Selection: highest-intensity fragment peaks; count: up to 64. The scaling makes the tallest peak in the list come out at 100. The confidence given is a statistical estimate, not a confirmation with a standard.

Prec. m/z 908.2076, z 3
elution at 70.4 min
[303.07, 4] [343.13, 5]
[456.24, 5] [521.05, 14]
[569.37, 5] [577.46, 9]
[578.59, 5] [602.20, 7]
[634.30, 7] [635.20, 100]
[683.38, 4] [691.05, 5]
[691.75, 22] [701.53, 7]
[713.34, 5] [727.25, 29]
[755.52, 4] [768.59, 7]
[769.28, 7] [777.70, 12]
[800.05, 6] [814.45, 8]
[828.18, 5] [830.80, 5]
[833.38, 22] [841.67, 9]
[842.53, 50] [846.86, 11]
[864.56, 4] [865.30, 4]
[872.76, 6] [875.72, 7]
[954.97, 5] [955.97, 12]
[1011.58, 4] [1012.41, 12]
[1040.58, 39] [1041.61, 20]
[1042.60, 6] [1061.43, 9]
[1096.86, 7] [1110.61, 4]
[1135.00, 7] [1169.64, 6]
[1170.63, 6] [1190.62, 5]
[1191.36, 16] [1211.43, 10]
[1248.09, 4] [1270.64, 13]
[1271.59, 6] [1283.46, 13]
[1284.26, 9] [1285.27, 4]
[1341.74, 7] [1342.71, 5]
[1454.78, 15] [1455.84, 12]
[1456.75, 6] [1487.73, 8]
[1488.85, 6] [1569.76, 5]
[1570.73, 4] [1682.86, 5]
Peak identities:
y2 +QR: 303.07
y5 +AVE: 602.20
y7 +LV: 814.45
y9 +PE: 1040.58
y10 +E: 1169.64
y11 +T: 1270.64
y12 +A: 1341.74
y13 +L: 1454.78
y14 +D: 1569.76
y15 +I: 1682.86
y19 2+: 1190.62
b1 +(+229.16)-I: 343.13
b2 +L: 456.24
b3 +L: 569.37
b6 2+ +NK(+229.16)I: 577.46
b7 2+ +D: 635.20
b8 2+ +L: 691.75
b9 2+ +A: 727.25
b10 2+ +T: 777.70
b13 2+ +EPE: 954.97
b15 2+ +LV: 1061.43
b16 2+ +A: 1096.86
b10-H2O 2+: 768.59
b5 2+ or y9 2+: 521.05
y15 2+ or b11 2+: 841.67
y9 13C: 1041.61
y10 13C: 1170.63
y11 13C: 1271.59
y12 13C: 1342.71
y13 13C: 1455.84
y14 13C: 1570.73
Candidate: (+229.16)-ILLNK(+229.16)IDLATEPELVAVEQR, firm, 99%
Modified residues: a TMT 6/10/11-plex tag on the N-terminus and a TMT 6/10/11-plex tag on K5; Formula: C117[13C]8H214N28[15N]2O36; From protein: CobW C-terminal domain-containing protein (PECAL_6P10710, A0A8J2T061); Location: 172-191; Precursor neutral mass: 2721.601 Da; Order not shown by the fragments: N4-K5, P12-E13, L14-V15, V17-E18, Q19-R20

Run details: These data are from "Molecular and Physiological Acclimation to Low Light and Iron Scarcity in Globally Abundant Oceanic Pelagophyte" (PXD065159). Sample organism: Pelagomonas calceolata. The peptides result from digestion with trypsin. MS/MS on LTQ Orbitrap Velos, fragmentation by CID. Low-resolution MS/MS; allow 0.5 m/z on fragment masses.